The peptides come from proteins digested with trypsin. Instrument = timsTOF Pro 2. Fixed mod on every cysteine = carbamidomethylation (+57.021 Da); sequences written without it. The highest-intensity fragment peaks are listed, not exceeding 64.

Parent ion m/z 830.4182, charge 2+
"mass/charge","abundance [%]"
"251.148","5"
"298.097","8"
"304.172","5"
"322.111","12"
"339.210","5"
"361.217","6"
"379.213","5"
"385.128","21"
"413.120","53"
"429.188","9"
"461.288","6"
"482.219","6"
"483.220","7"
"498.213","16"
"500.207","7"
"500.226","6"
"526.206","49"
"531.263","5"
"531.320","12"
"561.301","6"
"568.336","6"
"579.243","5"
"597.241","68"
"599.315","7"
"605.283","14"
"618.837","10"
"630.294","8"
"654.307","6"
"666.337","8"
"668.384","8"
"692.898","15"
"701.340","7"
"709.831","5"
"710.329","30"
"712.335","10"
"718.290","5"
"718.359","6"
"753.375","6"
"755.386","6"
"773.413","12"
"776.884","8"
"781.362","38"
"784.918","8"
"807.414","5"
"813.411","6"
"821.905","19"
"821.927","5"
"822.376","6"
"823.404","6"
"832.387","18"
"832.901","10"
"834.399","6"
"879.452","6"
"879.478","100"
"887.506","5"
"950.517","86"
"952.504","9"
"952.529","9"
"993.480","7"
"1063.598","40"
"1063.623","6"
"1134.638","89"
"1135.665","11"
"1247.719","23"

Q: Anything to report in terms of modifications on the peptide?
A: Yes. Mods: deamidation on N1.

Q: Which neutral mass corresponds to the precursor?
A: 1658.822 Da, the result of (m/z minus 1.00728) times 2.

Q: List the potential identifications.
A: N[Deamidated]CHLAIAPNHAVVSR
How sure: confident

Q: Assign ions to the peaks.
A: internal-HL = 251.15, internal-CH = 298.10, y3 = 361.22, a3 = 385.13, b3 = 413.12, internal-CHLA = 482.22, a4 = 498.21, b4 = 526.21, y5 = 531.32, b5-H2O = 579.24, b5 = 597.24, y6 = 668.38, y13++ = 692.90, b6 = 710.33, b7 = 781.36, prec-NH3++ = 821.91, y8 = 879.48, y9 = 950.52, y10 = 1063.60, y11 = 1134.64, y12 = 1247.72